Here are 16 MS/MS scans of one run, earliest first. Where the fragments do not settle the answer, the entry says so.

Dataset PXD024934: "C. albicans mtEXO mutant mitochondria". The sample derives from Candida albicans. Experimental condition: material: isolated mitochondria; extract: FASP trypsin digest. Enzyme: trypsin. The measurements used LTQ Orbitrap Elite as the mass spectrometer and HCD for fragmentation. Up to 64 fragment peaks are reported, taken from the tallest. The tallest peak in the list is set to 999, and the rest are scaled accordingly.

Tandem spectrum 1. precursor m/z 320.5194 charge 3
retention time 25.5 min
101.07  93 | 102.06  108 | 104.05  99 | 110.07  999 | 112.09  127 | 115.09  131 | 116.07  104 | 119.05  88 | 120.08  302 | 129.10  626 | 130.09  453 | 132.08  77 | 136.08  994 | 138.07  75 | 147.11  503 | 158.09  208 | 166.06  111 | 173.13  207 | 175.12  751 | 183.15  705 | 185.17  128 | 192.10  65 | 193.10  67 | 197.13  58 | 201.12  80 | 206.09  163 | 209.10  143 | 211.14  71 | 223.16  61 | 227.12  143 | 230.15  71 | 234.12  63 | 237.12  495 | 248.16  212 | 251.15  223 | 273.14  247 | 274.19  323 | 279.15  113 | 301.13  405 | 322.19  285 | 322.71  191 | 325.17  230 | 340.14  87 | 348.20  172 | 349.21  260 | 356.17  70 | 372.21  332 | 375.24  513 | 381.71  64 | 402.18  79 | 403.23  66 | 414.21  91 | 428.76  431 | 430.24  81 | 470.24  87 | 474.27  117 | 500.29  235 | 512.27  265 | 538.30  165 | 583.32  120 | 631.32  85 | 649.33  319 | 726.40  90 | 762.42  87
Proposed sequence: VPIHYTTK at M+1
Conf.: 99%
Bonds covered: 7 of 7
From protein: M-AAA protease subunit (CAALFM_C200700WA, Q5AD10)
Identified fragments: H immonium (110.07); y2-17^2+ (116.07); y1-18 (129.10); y1-17 (130.09); Y immonium (136.08); y1 (147.11); b2 (197.13); y2-18 (230.15); y2 (248.16); y5^2+ (325.17); int. PIH (348.20); y3 (349.21); y6^2+ (381.71); int. HYT (402.18); int. IHY (414.21); y7^2+ (430.24); y4 (512.27); y5-18 (631.32); y5 (649.33); y6 (762.42)

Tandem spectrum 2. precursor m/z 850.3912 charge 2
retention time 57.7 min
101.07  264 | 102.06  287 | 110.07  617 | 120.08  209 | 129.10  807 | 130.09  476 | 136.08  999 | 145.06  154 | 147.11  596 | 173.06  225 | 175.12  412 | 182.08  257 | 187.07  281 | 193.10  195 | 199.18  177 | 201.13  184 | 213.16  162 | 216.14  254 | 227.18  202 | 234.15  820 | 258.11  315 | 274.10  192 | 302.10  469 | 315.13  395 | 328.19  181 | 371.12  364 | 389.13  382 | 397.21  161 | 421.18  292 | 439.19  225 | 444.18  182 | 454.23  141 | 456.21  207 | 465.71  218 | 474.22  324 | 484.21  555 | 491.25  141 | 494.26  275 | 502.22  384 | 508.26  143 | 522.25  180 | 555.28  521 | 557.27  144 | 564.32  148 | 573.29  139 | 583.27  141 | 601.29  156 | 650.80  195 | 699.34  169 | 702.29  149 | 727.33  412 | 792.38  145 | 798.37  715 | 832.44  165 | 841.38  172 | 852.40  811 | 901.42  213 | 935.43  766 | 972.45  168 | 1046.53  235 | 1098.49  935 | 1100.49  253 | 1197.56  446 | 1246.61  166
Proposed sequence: N(+0.98)GESLVYHAGDTGYSK at M+1
Conf.: 90%
Bonds covered: 14 of 15
From protein: N-acetylphosphatidylethanolamine-hydrolyzing phospholipase D (CAALFM_C100470CA, Q5ABA9)
Identified fragments: E immonium (102.06); H immonium (110.07); y1-18 (129.10); y1-17 (130.09); Y immonium (136.08); a2 (145.06); y1 (147.11); b2 (173.06); int. GE (187.07); int. SL (201.13); int. LV (213.16); y2-18 (216.14); y2 (234.15); a3 (274.10); b3 (302.10); b4-18 (371.12); b4 (389.13); y3 (397.21); y4 (454.23); a5 (474.22); b5-18 (484.21); b5 (502.22); y5 (555.28); a6 (573.29); b6-18 (583.27); b6 (601.29); y13^2+ (699.34); y7 (727.33); y15^2+ (792.38); y8 (798.37); precursor-17^2+ (841.38); b8 (901.42); y9 (935.43); b9 (972.45); y10 (1098.49); y11 (1197.56)

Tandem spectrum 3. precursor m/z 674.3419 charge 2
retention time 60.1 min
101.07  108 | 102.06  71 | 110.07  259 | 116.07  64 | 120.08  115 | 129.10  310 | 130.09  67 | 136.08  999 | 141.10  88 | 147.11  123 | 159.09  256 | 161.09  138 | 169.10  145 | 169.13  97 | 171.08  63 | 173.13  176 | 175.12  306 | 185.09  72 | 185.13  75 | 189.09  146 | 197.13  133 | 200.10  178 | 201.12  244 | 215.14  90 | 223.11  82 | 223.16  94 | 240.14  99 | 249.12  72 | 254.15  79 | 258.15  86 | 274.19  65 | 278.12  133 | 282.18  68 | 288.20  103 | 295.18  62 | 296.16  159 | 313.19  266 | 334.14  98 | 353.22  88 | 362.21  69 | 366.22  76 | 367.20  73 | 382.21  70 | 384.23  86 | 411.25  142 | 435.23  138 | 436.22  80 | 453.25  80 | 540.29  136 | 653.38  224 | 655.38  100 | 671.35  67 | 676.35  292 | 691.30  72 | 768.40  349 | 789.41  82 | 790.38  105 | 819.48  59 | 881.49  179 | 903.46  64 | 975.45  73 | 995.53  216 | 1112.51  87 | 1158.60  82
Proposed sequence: TSYNLDIEHVR at M+1
Conf.: 99%
Bonds covered: 9 of 10
From protein: Uncharacterized protein (CAALFM_C303820CA, A0A1D8PJS8)
Identified fragments: E immonium (102.06); H immonium (110.07); Y immonium (136.08); a2 (161.09); b2-18 (171.08); y1 (175.12); b2 (189.09); y2 (274.19); b3-18 (334.14); y3 (411.25); y4 (540.29); y5 (653.38); y6 (768.40); y7 (881.49); y8 (995.53); y9 (1158.60)

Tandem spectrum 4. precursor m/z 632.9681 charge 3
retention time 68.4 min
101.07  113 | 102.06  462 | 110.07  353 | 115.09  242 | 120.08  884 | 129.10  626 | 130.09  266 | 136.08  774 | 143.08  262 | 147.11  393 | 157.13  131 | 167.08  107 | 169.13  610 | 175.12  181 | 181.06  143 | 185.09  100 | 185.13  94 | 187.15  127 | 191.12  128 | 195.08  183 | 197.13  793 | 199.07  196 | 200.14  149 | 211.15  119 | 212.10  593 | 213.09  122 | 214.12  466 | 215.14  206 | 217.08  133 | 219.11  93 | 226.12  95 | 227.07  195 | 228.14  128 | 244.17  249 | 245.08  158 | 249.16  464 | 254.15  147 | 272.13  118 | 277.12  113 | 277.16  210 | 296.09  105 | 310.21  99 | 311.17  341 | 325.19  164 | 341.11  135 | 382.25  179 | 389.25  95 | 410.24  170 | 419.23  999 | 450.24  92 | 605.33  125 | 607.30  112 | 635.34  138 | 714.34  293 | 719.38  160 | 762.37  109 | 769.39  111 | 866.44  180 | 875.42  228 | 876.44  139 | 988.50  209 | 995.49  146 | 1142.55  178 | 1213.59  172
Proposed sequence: EDNPNIAFEFNSENKK at M+1
Conf.: 99%
Bonds covered: 10 of 15
From protein: Uncharacterized protein (CAALFM_C200400CA, A0A1D8PG37)
Identified fragments: a1 (102.06); F immonium (120.08); y1-18 (129.10); y1-17 (130.09); y1 (147.11); a2 (217.08); b2-18 (227.07); b2 (245.08); int. PNI (325.19); b3-18 (341.11); y3 (389.25); y5 (605.33); y10^2+ (607.30); y6 (719.38); y13^2+ (769.39); y7 (866.44); y15-17^2+ (875.42); y8 (995.49); y9 (1142.55); y10 (1213.59)

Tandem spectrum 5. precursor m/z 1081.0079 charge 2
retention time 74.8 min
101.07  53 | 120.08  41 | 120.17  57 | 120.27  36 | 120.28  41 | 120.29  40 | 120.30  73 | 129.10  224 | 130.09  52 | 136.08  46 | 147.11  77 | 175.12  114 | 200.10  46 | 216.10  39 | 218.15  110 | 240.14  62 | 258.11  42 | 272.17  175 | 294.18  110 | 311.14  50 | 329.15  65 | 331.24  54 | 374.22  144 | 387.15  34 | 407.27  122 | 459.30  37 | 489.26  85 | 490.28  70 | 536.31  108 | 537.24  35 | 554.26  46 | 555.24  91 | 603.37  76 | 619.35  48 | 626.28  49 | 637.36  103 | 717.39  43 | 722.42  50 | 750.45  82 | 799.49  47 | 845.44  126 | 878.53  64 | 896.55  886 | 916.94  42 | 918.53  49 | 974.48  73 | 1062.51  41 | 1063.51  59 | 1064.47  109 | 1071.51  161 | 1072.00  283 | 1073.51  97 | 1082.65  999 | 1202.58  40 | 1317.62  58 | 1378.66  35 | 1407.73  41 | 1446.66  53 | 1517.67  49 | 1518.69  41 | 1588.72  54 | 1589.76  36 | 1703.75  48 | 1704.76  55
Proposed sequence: QAEKDAAEDEVEGAEEQIAK at M+1
Conf.: 99%
Bonds covered: 15 of 19
From protein: ATP-binding cassette family ATPase (KRE30, Q5A2T2)
Identified fragments: a1 (101.07); y1-18 (129.10); y1-17 (130.09); y1 (147.11); b2 (200.10); y2 (218.15); int. DAA (258.11); b3-18 (311.14); b3 (329.15); y3 (331.24); int. EEQ (387.15); y4 (459.30); b5-18 (554.26); b5-17 (555.24); b6-17 (626.28); y6 (717.39); y8 (845.44); y9 (974.48); precursor-18^2+ (1071.51); precursor-17^2+ (1072.00); y11 (1202.58); y12 (1317.62); y13 (1446.66); y14 (1517.67); y15 (1588.72); y16 (1703.75); y16 isotope (1704.76)

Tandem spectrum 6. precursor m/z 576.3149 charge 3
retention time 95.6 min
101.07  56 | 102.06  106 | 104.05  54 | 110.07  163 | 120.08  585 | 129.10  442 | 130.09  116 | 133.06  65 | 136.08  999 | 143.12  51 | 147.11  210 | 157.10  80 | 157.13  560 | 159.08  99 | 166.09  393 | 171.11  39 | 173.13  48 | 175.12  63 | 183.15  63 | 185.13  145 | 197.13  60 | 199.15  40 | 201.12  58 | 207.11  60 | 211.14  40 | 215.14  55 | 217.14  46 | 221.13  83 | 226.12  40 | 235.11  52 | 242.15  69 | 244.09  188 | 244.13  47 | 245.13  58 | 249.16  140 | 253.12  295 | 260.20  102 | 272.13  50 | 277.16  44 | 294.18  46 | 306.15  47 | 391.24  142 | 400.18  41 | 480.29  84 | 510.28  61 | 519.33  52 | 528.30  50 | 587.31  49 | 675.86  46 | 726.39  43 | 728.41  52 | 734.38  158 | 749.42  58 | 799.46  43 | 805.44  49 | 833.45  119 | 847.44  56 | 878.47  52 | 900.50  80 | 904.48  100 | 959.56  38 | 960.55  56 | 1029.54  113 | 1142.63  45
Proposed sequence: AIGVDQIETASIHPFK at M+1
Conf.: 99%
Bonds covered: 11 of 15
From protein: 5'-AMP-activated protein kinase subunit gamma (SNF4, A0A1D8PQA6)
Identified fragments: Q immonium (101.07); E immonium (102.06); H immonium (110.07); F immonium (120.08); y1-18 (129.10); y1-17 (130.09); y1 (147.11); a2 (157.13); b2 (185.13); b3 (242.15); int. GVD (272.13); y2-17 (277.16); y2 (294.18); y3 (391.24); int. GVDQ (400.18); y4 (528.30); y6 (728.41); y13-17^2+ (734.38); y7 (799.46); y8 (900.50); y9 (1029.54); y10 (1142.63)

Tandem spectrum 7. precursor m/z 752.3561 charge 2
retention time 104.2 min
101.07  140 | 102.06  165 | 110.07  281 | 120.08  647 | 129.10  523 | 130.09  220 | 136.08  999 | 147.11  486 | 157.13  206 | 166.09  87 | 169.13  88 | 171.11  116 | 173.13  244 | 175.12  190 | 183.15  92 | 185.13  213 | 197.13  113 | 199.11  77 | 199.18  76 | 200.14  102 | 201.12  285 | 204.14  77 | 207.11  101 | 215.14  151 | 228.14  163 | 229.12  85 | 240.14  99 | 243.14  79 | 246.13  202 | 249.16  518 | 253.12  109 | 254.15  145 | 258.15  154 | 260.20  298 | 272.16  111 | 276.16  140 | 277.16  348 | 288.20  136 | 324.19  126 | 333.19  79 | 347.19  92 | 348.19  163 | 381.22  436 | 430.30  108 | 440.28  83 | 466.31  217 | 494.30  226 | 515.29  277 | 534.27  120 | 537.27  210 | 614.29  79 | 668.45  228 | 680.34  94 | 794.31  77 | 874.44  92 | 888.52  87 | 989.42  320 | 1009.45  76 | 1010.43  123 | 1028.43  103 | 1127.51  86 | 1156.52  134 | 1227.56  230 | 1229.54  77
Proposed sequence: LYAFEDLDPAAEK + a sodium ion in place of a proton (+21.982 Da) (site open)
Conf.: 90%
From protein: Succinate--CoA ligase [ADP-forming] subunit beta, mitochondrial (LSC2, A0A1D8PTB5)
Identified fragments: E immonium (102.06); F immonium (120.08); y1-18 (129.10); y1-17 (130.09); Y immonium (136.08); y1 (147.11); int. DL-28 (201.12); int. DL (229.12); int. PAA (240.14); a2 (249.16); y2-18 (258.15); y2 (276.16); b2 (277.16); y3 (347.19); b3 (348.19); y5 (515.29); y11^2+ (614.29); b8 (989.42); y9 (1009.45); y10 (1156.52); y11 (1227.56)

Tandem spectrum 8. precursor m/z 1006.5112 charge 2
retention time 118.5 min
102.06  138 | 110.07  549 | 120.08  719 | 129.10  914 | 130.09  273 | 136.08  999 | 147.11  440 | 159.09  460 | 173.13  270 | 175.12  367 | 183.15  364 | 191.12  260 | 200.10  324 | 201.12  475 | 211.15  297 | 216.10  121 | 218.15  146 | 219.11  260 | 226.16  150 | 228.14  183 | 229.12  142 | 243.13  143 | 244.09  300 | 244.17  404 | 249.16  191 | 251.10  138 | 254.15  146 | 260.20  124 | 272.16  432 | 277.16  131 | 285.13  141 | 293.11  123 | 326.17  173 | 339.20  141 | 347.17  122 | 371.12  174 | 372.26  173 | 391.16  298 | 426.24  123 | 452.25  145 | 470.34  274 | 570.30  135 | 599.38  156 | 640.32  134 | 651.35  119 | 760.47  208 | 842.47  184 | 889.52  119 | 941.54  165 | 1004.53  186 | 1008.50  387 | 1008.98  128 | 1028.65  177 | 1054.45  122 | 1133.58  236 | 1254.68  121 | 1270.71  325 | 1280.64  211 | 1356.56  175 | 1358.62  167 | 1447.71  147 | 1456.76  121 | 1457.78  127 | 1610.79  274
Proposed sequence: FAGDYWSEINIDNLKPK at M+2
Conf.: 99%
Bonds covered: 7 of 16
From protein: EF-hand domain-containing protein (CAALFM_C501980CA, A0A1D8PNB9)
Identified fragments: E immonium (102.06); F immonium (120.08); y1-18 (129.10); y1-17 (130.09); Y immonium (136.08); y1 (147.11); W immonium (159.09); a2 (191.12); b2 (219.11); y2-18 (226.16); int. AGD (244.09); y2 (244.17); y3 (372.26); b4 (391.16); y5 (599.38); y11 (1270.71)

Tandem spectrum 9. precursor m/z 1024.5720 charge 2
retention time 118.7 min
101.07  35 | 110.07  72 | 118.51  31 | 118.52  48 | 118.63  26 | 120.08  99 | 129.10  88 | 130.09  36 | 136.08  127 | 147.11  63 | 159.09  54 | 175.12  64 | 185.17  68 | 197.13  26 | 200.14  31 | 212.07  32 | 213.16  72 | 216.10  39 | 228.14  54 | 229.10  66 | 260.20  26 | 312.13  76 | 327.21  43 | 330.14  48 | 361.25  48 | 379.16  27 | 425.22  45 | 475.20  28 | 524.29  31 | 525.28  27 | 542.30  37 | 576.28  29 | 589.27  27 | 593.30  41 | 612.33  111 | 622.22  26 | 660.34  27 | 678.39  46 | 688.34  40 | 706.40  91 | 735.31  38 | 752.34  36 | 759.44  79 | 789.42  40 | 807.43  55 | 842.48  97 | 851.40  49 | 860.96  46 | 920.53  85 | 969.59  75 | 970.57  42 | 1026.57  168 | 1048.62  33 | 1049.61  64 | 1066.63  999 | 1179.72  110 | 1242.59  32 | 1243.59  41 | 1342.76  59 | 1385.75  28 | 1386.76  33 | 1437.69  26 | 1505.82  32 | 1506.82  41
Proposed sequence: VLNNTYYLPPIGNNITIK at M+1
Conf.: 99%
Bonds covered: 11 of 17
From protein: Cic1p (CIC1, A0A1D8PPJ1)
Identified fragments: y1-18 (129.10); y1-17 (130.09); Y immonium (136.08); y1 (147.11); a2 (185.17); int. LN-28 (200.14); b2 (213.16); int. NT (216.10); int. LN (228.14); int. NN (229.10); y2 (260.20); int. NNT-18 (312.13); b3 (327.21); int. NNT (330.14); y3 (361.25); int. NTY (379.16); b5-18 (524.29); b5 (542.30); b6-17 (688.34); y7 (759.44); b7-17 (851.40); y15^2+ (860.96); y9 (969.59); y10-18 (1048.62); y10-17 (1049.61); y10 (1066.63); y11 (1179.72); y12 (1342.76)

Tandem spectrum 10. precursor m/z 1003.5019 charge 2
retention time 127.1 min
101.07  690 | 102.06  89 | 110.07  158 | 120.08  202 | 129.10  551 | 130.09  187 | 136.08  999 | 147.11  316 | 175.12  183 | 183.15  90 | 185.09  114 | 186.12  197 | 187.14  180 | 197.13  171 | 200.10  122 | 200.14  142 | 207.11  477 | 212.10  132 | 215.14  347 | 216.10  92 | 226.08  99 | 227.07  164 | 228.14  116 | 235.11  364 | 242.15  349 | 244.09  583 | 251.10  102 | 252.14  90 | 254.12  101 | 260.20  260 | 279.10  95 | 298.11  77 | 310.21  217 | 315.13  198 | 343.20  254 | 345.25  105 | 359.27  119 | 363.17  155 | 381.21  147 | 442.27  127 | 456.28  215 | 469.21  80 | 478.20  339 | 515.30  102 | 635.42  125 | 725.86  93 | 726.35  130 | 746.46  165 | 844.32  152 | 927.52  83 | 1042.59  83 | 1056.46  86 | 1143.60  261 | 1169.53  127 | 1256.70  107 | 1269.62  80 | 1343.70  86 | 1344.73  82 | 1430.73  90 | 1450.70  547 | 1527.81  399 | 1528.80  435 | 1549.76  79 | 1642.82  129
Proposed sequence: YAQDPSSLSEYEYLVLK at M+1
Conf.: 99%
Bonds covered: 12 of 16
From protein: RNA methyltransferase (CAALFM_C403780CA, A0A1D8PLX3)
Identified fragments: Q immonium (101.07); E immonium (102.06); y1-18 (129.10); y1-17 (130.09); Y immonium (136.08); y1 (147.11); a2 (207.11); b2 (235.11); y2 (260.20); int. AQD (315.13); y3 (359.27); b3 (363.17); b4 (478.20); y5 (635.42); y7 (927.52); y9 (1143.60); y10 (1256.70); y11 (1343.70); y12 (1430.73); y13 (1527.81); y13 isotope (1528.80); y14 (1642.82)

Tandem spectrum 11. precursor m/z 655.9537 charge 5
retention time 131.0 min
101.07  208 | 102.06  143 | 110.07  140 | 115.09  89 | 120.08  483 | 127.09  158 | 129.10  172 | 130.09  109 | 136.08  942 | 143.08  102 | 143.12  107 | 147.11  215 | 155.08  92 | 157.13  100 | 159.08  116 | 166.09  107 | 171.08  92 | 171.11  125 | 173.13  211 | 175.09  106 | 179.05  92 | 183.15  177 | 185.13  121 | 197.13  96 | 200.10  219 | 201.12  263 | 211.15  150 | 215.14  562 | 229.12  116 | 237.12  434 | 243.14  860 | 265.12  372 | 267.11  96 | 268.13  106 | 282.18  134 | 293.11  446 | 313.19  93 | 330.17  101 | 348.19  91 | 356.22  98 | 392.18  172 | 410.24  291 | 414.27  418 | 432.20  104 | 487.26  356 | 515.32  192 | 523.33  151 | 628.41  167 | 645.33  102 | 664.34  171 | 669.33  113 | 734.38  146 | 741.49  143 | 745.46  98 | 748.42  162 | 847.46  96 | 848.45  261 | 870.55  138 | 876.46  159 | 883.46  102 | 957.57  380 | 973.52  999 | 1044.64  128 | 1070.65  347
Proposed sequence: YEVLSAAIGTSTLPSTSTPLAQIPGATSHLYK at M+1
Conf.: 90%
Bonds covered: 8 of 31
From protein: Cytochrome b-c1 complex subunit 2, mitochondrial (QCR2, P83782)
Identified fragments: Q immonium (101.07); E immonium (102.06); H immonium (110.07); y1-18 (129.10); y1-17 (130.09); Y immonium (136.08); y1 (147.11); a2 (265.12); int. PLA (282.18); b2 (293.11); int. LAQ (313.19); b3 (392.18); int. PLAQ (410.24); y9^2+ (487.26); b6-18 (645.33); b7 (734.38); y14^2+ (748.42); b8 (847.46); y8 (876.46); y9 (973.52)

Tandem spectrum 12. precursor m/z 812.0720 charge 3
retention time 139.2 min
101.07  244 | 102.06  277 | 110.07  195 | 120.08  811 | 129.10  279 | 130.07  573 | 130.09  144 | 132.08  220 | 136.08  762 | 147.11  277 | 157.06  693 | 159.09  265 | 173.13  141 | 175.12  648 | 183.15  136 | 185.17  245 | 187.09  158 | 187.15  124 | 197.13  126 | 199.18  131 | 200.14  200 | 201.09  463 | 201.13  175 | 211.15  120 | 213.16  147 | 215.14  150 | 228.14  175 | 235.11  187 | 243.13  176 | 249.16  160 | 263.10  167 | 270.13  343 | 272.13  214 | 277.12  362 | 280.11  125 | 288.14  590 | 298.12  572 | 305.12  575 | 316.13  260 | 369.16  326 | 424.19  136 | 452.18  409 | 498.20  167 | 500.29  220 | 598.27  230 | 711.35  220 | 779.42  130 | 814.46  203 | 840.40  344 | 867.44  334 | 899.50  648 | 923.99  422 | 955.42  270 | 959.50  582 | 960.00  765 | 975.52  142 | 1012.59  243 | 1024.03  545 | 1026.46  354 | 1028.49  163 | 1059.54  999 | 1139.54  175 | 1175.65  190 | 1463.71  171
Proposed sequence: EWAEALNRPVQIADELYMER at M+1
Conf.: 99%
Bonds covered: 12 of 19
From protein: DNA-directed RNA polymerase (RPO41, A0A1D8PCA4)
Identified fragments: Q immonium (101.07); a1 (102.06); Y immonium (136.08); W immonium (159.09); y1 (175.12); int. PV (197.13); int. LN-28 (200.14); int. AE (201.09); int. EL-28 (215.14); int. LN (228.14); int. EL (243.13); int. AEA (272.13); a2 (288.14); b2-18 (298.12); b2 (316.13); b3-18 (369.16); b4-18 (498.20); y4 (598.27); y5 (711.35); y6 (840.40); y14^2+ (867.44); y15^2+ (923.99); y7 (955.42); y16^2+ (959.50); y16^2+ isotope (960.00); y17^2+ (1024.03); y8 (1026.46); y18^2+ (1059.54); y9 (1139.54)

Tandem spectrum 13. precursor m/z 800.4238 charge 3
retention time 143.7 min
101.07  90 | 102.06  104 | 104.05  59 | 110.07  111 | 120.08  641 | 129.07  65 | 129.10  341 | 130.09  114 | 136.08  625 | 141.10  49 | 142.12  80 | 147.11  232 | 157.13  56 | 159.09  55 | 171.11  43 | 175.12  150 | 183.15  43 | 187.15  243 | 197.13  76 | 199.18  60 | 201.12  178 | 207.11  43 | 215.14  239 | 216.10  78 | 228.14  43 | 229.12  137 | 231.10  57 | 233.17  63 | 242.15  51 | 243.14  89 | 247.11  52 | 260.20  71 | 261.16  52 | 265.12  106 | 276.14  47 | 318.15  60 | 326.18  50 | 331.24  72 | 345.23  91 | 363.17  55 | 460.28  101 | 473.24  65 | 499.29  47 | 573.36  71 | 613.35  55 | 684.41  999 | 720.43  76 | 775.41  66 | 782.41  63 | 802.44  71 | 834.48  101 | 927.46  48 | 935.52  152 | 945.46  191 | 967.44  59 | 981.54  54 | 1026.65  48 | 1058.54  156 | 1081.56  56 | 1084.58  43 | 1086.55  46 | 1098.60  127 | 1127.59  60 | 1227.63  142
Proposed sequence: ITEDTKQELIEYTNFIEALK at M+1
Conf.: 99%
Bonds covered: 13 of 19
From protein: Nuclear pore complex protein (NUP84, A0A1D8PLW7)
Identified fragments: Q immonium (101.07); E immonium (102.06); F immonium (120.08); y1-18 (129.10); y1-17 (130.09); Y immonium (136.08); y1 (147.11); a2 (187.15); b2-18 (197.13); b2 (215.14); int. TN (216.10); int. TE (231.10); int. FI-28 (233.17); int. EL (243.14); int. YT-18 (247.11); y2 (260.20); int. FI (261.16); int. YT (265.12); b3-18 (326.18); y3 (331.24); int. TNF (363.17); y4 (460.28); b8^2+ (473.24); int. KQEL (499.29); y5 (573.36); y6 (720.43); y7 (834.48); y8 (935.52); b8 (945.46); b9 (1058.54); y9-17 (1081.56); y9 (1098.60); y10 (1227.63)

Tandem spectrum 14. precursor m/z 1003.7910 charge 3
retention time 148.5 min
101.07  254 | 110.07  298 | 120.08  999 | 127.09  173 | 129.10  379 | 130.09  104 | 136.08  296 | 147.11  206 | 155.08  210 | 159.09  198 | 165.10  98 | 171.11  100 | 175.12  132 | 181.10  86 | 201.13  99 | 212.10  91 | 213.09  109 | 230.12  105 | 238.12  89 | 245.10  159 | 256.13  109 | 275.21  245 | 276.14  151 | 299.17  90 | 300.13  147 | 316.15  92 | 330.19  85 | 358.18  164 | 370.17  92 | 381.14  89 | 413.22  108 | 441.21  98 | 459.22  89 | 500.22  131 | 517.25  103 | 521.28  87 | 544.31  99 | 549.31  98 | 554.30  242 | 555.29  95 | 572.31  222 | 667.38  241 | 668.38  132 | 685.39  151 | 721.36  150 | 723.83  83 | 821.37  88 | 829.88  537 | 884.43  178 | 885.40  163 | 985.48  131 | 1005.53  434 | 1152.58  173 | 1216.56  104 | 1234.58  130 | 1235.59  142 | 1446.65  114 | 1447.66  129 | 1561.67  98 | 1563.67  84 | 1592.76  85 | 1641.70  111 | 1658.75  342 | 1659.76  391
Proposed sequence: GPTNFGWDSIFQPN(+0.98)GFEQTYAEMDKK at M+1
Conf.: 90%
Bonds covered: 13 of 25
From protein: Inosine triphosphate pyrophosphatase (HAM1, Q59N80)
Identified fragments: Q immonium (101.07); F immonium (120.08); a2 (127.09); y1-18 (129.10); y1-17 (130.09); Y immonium (136.08); y1 (147.11); b2 (155.08); W immonium (159.09); int. SI (201.13); int. QT-18 (212.10); int. PN(+0.98) (213.09); int. QT (230.12); b3-18 (238.12); b3 (256.13); y2 (275.21); int. FQ (276.14); int. DSI (316.15); b4 (370.17); b5-17 (500.22); b5 (517.25); y4 (521.28); y6 (721.36); y12^2+ (723.83); y14-17^2+ (821.37); y14^2+ (829.88); y7 (884.43); y15-17^2+ (885.40); y8 (985.48); y12 (1446.65); b13 (1447.66); y13 (1561.67); y14-17 (1641.70); y14 (1658.75); y14 isotope (1659.76)

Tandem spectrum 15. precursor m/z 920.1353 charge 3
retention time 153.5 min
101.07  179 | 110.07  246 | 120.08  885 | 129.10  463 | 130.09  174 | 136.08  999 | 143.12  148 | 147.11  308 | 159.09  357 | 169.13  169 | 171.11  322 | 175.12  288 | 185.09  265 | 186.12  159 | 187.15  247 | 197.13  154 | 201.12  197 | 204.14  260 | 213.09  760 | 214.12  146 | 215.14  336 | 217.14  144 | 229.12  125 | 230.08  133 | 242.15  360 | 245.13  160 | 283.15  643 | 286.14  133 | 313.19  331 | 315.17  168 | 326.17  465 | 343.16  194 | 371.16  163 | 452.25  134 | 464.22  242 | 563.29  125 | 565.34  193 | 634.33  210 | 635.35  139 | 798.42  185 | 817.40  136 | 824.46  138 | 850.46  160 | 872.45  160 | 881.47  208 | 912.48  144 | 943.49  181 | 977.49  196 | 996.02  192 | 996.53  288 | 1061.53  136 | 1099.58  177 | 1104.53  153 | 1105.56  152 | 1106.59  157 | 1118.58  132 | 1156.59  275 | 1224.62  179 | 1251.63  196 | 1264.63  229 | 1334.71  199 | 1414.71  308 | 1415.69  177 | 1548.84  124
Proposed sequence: YFPDLMTQDVNVNNGKPFFEILR at M+1
Conf.: 65%
Alternatives: something unlisted (prob. 35%)
Identified fragments: Q immonium (101.07); F immonium (120.08); Y immonium (136.08); y1 (175.12); a2 (283.15); int. VNV (313.19); int. PDL (326.17); int. QDV (343.16); y7-18^2+ (452.25); y6 (824.46); y15-18^2+ (872.45); y15^2+ (881.47); y17^2+ (996.02); y17^2+ isotope (996.53); y18^2+ (1061.53); y11 (1334.71)

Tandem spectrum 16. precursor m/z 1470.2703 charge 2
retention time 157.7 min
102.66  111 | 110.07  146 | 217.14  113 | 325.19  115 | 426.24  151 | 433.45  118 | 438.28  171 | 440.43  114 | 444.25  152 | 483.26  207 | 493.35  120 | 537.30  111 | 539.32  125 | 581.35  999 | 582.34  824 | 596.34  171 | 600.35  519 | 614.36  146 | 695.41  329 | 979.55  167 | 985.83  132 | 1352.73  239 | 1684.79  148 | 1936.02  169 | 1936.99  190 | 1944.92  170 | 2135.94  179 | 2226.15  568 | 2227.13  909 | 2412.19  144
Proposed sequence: GVTGTLAIPLAFDSENPFEEGLVPVTHK at M+1
Conf.: 60%
Alternatives: something unlisted (prob. 40%)
Identified fragments: H immonium (110.07); y5 (581.35); b7-18 (582.34); b7 (600.35); b8-18 (695.41); y9 (979.55); y12 (1352.73); y17 (1944.92); y20 (2226.15)